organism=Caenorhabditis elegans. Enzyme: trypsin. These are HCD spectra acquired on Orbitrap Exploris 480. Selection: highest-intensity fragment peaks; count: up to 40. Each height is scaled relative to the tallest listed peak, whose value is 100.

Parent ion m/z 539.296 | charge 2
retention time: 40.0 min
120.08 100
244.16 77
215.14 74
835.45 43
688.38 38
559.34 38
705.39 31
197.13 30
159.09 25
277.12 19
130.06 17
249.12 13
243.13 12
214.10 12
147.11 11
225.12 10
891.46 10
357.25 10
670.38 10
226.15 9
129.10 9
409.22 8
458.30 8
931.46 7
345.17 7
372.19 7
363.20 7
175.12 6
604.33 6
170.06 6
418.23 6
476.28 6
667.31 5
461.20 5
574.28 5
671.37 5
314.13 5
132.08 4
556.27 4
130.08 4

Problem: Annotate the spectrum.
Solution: 147.11 [y(1)]; 244.16 [y(2)]; 357.25 [y(3)]; 458.30 [y(4)]; 559.34 [y(5)]; 688.38 [y(6)]; 835.45 [y(7)]; 418.23 [y(7)++]; 243.13 [b(2)]; 129.10 [y(1)-H2O]; 130.08 [y(1)-NH3]; 226.15 [y(2)-H2O]; 670.38 [y(6)-H2O]; 409.22 [y(7)-H2O++]; 225.12 [b(2)-H2O]; 372.19 [b(3)-H2O]; 215.14 [a(2)]; 249.12 [internal FE-CO]; 277.12 [internal FE]; 120.08 [immonium F]

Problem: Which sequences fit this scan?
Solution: ELFETTLPK
Assignment confidence: 99%
Competing matches: nothing close

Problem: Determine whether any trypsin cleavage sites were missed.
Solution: Count: 0.

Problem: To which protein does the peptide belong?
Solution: SEC7 domain-containing protein (agef-1, G5EFH7), residues 1335 to 1343.